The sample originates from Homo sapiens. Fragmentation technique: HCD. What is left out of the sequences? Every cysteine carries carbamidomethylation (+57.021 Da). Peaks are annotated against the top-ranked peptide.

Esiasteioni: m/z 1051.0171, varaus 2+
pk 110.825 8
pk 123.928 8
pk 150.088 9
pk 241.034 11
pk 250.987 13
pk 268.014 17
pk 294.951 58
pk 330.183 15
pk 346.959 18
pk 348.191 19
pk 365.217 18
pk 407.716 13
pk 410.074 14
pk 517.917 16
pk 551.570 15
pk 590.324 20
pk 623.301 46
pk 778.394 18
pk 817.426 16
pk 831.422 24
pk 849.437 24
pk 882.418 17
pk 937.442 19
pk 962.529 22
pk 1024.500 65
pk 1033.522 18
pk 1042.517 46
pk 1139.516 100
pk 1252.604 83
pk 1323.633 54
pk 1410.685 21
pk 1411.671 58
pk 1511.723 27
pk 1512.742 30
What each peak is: 1139.516 y_10+; 1252.604 y_11+; 1024.500 y_9+; 1323.633 y_12+; 1042.517 precursor-NH3++; 623.301 y_5+; 1511.723 y_14+; 831.422 b_8-H2O+; 849.437 b_8+; 962.529 b_9+; 1410.685 y_13+; 590.324 b_5+; 348.191 b_3+; 778.394 b_7+; 365.217 y_3+; 330.183 b_3-H2O+
Peptide call: LSFIETSALDSTNVEEAFK
Confidence: 0.99
Next best: none
Calculated monoisotopic mass: 2100.0263 Da
Precursor error: -3.2 ppm
Protein match: Ras-related protein Rab-11B (RAB11B, Q15907)
Protein positions: 148-166
Organism: Homo sapiens
Residues whose order the peaks leave open: L1-F3, I4-E5, S11-V14, A17-K19